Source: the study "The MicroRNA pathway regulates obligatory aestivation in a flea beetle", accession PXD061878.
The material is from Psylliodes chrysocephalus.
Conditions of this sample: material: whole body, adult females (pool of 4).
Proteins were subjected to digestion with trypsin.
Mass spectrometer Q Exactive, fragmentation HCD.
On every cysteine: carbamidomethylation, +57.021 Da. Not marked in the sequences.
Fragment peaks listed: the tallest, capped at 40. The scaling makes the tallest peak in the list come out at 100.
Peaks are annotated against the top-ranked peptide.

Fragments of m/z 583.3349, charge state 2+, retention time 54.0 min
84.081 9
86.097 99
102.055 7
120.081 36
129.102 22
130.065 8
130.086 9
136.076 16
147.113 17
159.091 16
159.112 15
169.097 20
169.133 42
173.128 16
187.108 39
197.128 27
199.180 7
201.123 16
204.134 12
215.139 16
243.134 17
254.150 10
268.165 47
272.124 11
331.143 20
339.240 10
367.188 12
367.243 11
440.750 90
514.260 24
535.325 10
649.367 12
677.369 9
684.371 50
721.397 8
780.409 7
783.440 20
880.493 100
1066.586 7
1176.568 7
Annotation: 147.11 y1 +K, 204.13 y2 +G, 514.26 y4 +FY, 684.37 y6 +GI, 783.44 y7 +V, 880.49 y8 +P, 440.75 y8^2+, 1066.59 y10 +SV, 187.11 b2 +VS, 129.10 y1-H2O, 130.09 y1-NH3, 169.10 b2-H2O, 268.17 b3-H2O, 159.11 a2, 169.13 VP-CO internal, 197.13 VP internal, 254.15 PVG internal, 677.37 PVGIFY internal, 84.08 imm K-NH3, 86.10 imm L/I, 120.08 imm F, 136.08 imm Y
Call: VSVPVGIFYGK (confident, 99%)
Modified residues: none
Monoisotopic mass: 1164.6543 Da
Precursor mass error: +0.8 ppm
Share of listed intensity explained: 77%
Bonds covered: 8 of 10
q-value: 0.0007
Taxon: Psylliodes chrysocephalus
Residues the ladder does not order: G6-I7, F8-Y9
Further peaks fit a co-eluting peptide: VGDIMGGLFQK/2 at m/z 582.81, with 272.12 b3, 535.33 y4, 649.37 y6, 780.41 y7